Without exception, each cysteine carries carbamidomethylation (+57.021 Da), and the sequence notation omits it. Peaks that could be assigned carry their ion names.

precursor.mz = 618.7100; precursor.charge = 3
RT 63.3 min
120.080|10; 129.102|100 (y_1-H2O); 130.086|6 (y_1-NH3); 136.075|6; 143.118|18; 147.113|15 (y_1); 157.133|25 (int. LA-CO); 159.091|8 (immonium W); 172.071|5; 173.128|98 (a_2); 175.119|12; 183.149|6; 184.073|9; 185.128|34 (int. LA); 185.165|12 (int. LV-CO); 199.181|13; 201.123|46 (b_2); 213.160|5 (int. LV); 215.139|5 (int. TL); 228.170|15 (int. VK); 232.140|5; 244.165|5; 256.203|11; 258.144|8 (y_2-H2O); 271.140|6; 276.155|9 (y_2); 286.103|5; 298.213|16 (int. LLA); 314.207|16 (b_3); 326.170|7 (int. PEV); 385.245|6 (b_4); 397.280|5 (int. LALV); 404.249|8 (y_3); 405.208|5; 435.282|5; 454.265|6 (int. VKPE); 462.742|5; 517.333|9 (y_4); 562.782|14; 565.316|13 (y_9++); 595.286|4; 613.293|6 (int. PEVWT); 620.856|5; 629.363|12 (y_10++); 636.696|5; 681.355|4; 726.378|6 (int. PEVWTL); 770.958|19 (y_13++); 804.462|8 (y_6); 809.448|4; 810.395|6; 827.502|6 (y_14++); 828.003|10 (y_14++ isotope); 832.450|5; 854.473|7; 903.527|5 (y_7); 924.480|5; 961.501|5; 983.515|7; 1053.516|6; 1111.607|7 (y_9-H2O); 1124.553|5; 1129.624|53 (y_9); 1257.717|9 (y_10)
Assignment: SLLALVKPEVWTLKEK (prob. 99%)
Modified residues: none | Molecular formula: C88H148N20O23 | Precursor mass error: +3.0 ppm | Share of listed intensity explained: 75% | Bond coverage: 11 of 15 | Protein: Proteasome activator complex subunit 2 (PSME2, Q9UL46) | Taxon: Homo sapiens | Precursor neutral mass: 1853.108 Da

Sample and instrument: Source species: Homo sapiens. Fragmentation by HCD.